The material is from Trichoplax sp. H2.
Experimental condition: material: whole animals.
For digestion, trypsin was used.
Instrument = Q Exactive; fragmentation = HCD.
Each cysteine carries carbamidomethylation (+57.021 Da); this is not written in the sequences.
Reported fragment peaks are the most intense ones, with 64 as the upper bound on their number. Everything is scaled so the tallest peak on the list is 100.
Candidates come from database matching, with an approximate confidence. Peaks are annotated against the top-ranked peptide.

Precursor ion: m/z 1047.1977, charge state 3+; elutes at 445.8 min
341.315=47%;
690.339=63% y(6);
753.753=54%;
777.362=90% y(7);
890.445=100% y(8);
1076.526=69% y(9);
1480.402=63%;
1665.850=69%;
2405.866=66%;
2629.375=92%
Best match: SLNTLDIFLIVYEEDLNAWLSEEDGLK 0.60; else anything else 0.40
Neutral mass: 3138.571 Da